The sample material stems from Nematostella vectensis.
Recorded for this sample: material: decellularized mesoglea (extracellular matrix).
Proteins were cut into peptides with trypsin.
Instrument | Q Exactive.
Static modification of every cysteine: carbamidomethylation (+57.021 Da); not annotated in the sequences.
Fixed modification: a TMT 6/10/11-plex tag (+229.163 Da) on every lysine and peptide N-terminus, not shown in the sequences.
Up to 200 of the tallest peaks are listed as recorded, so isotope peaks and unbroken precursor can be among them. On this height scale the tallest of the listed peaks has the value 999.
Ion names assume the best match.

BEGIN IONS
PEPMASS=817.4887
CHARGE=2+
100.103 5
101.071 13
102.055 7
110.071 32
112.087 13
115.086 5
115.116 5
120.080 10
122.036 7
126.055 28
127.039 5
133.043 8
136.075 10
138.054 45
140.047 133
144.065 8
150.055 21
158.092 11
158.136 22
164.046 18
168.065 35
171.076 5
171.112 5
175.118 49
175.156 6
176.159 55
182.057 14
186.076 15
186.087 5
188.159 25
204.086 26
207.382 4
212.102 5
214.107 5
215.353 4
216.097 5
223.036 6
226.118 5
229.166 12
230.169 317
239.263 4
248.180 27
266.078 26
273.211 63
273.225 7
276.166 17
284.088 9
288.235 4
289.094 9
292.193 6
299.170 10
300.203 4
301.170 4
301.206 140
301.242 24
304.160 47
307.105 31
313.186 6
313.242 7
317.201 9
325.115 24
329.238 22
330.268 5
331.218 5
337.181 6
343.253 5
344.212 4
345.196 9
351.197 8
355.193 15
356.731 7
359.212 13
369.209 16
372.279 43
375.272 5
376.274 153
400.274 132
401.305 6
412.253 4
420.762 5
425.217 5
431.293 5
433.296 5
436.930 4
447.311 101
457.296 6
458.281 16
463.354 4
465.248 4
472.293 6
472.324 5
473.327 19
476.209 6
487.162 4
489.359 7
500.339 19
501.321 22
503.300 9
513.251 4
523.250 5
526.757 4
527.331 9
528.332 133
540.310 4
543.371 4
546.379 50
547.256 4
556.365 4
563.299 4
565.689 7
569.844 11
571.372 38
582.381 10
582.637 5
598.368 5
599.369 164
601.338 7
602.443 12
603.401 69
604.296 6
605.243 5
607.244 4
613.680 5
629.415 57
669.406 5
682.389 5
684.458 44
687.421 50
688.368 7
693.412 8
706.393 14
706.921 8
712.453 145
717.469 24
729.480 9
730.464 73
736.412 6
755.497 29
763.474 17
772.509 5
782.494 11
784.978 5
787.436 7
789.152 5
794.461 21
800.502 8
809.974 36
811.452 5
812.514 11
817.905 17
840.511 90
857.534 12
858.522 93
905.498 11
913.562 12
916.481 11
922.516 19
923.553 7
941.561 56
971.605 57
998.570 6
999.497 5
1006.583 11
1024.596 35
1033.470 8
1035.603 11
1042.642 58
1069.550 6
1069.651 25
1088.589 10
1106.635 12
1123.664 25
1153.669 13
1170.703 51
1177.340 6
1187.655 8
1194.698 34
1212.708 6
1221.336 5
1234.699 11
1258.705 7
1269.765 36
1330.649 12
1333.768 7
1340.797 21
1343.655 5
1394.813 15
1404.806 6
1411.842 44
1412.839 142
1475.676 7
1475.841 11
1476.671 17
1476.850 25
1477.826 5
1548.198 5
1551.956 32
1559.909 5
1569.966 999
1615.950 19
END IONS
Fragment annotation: y1+ +K at 376.274; y2+ +A at 447.311; y3+ +V at 546.379; y4+ +M[+15.9949] at 693.412; y5+ +T at 794.461; y6+ +Q at 922.516; y7+ +I at 1035.603; y8+ +A at 1106.635; y9+ +Q at 1234.699; y10+ +V at 1333.768; b1+ +A at 301.206; b2+ +V at 400.274; b3+ +Q at 528.332; b4+ +A at 599.369; b5+ +I at 712.453; b6+ +Q at 840.511; b7+ +T at 941.561; b8+ +M[+15.9949] at 1088.589; b9+ +V at 1187.655; b10+ +A at 1258.705; y4-CH4SO+ at 629.415; y5-CH4SO+ at 730.464; y6-CH4SO+ at 858.522; y6-NH3+ at 905.498; y7-CH4SO+ at 971.605; y8-CH4SO+ at 1042.642; y9-CH4SO+ at 1170.703; y10-CH4SO+ at 1269.765; b7-H2O+ at 923.553; b8-CH4SO+ at 1024.596; b9-CH4SO+ at 1123.664; b10-CH4SO+ at 1194.698; a1+ at 273.211; a2+ at 372.279; a3+ at 500.339; a4+ at 571.372; a5+ at 684.458; a6+ at 812.514; a7+ at 913.562; int VQA at 299.170; int QAI at 313.186; int VQAI at 412.253; immonium Q at 101.071; cleaved tag at 230.169
ID: AVQAIQTM[+15.9949]VAK, 99%
Formula: C66[13C]8H130N16[15N]2O20S | Bond coverage: 10 of 10